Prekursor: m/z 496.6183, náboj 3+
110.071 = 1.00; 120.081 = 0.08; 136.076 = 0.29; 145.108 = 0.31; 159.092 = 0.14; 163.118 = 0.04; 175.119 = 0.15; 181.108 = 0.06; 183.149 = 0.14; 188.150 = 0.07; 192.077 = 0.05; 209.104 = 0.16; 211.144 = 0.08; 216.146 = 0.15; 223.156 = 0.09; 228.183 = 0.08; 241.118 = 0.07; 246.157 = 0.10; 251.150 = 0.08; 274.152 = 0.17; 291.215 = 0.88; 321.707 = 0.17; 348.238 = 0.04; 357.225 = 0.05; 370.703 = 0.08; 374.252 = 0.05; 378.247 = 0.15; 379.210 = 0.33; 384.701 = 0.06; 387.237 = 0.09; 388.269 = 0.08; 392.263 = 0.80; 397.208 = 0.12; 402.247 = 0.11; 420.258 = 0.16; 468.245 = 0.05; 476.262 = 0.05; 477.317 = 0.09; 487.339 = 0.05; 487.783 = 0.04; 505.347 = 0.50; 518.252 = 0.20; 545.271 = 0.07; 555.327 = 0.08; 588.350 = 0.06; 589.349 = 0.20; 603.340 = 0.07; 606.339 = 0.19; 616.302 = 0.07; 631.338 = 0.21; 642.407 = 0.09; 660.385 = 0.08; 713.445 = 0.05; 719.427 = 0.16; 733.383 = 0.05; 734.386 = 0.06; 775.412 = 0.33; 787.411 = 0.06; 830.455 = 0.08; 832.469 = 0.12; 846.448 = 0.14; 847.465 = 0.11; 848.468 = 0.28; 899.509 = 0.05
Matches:
#1 (itraq4)-AYPLADAHLTK(itraq4) 0.99
Modifications: an iTRAQ 4-plex tag on the N-terminus and an iTRAQ 4-plex tag on K11
Theoretical neutral mass: 1486.8387 Da
Mass error: -3.8 ppm
Share of listed intensity explained: 64%
Cleavages seen: 10 of 10
Precursor neutral mass: 1486.833 Da
Order not shown by the fragments: none
Fragment ions: 110.071 Imm-H, 136.076 Imm-Y, 145.108 intact tag, 181.108 int AH-CO, 183.149 int PL-CO, 188.150 a1, 209.104 int AH, 211.144 int PL, 216.146 b1, 223.156 int HL-CO, 251.150 int HL, 291.215 y1, 321.707 y4 2+, 357.225 y5 2+, 374.252 y2-H2O, 379.210 b2, 392.263 y2, 397.208 int PLAD, 468.245 int PLADA, 476.262 b3, 487.339 y3-H2O, 505.347 y3, 555.327 y9 2+, 589.349 b4, 642.407 y4, 660.385 b5, 713.445 y5, 775.412 b6, 846.448 b7, 899.509 y7

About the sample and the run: In terms of species, the sample is from Mus musculus. Sample details: material: sperm; itraq mix: Cmtm4 knockout and wild type. Enzyme: trypsin. MS used: Q Exactive.